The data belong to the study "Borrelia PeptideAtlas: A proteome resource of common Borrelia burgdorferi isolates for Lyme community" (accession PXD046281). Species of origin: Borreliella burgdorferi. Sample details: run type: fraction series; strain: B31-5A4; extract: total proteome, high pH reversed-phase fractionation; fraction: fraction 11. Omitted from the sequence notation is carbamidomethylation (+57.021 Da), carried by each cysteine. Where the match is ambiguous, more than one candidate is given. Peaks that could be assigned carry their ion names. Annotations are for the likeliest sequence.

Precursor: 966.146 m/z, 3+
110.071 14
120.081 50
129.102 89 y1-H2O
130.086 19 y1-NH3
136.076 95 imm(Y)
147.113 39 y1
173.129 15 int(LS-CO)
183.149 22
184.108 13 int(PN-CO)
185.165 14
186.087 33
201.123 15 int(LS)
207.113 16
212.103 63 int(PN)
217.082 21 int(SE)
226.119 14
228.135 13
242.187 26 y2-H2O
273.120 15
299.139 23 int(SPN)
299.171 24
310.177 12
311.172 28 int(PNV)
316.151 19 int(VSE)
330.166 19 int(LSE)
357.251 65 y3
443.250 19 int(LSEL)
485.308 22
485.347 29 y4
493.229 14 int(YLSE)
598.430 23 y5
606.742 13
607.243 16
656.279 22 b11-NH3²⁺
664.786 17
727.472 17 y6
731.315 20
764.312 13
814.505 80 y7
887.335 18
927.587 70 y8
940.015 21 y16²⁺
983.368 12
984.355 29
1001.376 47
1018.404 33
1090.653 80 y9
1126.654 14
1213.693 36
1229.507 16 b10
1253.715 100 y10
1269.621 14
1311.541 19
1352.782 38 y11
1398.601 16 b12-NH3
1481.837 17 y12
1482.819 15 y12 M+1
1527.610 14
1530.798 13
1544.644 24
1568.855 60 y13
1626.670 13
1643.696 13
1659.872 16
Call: [Acetyl]-N[Deamidated]DKWTGWSPNVSEVYYLSELKPIK, probability 0.85
PTMs: acetylation on the N-terminus and deamidation on N1
Monoisotopic mass: 2895.4331 Da
Intensity explained: 65%
Bonds covered: 14 of 23
Precursor neutral mass: 2895.416 Da
Stretches of unproven order: N1-S8, P9-N10, P22-I23